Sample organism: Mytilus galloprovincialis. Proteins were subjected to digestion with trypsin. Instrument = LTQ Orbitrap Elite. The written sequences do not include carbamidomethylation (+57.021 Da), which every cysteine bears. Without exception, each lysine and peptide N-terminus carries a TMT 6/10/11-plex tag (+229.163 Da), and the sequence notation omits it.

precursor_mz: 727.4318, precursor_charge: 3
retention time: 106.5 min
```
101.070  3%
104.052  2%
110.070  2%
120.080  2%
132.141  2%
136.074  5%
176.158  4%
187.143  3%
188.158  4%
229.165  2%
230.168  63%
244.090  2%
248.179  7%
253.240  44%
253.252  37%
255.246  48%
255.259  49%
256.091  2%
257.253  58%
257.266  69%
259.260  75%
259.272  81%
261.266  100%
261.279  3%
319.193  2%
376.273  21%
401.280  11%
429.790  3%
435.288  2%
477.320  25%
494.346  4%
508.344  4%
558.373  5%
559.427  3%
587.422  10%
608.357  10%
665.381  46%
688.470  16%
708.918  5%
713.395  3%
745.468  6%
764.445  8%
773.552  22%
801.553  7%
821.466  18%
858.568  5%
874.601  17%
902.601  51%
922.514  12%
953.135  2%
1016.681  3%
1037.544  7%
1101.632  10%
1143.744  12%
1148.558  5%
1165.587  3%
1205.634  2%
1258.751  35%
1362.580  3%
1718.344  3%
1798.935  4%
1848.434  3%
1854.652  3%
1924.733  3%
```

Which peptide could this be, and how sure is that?
KTLTIQDTGVGMTK
How sure: very high, 99%
Lower-ranked matches: nothing close

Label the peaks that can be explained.
- 376.273: y1
- 477.320: y2
- 608.357: y3
- 665.381: y4
- 764.445: y5
- 821.466: y6
- 922.514: y7
- 1037.544: y8
- 1165.587: y9
- 587.422: b1
- 688.470: b2
- 801.553: b3
- 401.280: b3++
- 902.601: b4
- 508.344: b5++
- 1143.744: b6
- 708.918: b9++
- 1148.558: y9-NH3
- 559.427: a1
- 773.552: a3
- 874.601: a4
- 101.070: Imm-Q
- 104.052: Imm-M
- 230.168: tag ion

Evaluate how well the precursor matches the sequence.
The calculated value is m/z 727.4358, and the resulting error is -5.5 ppm.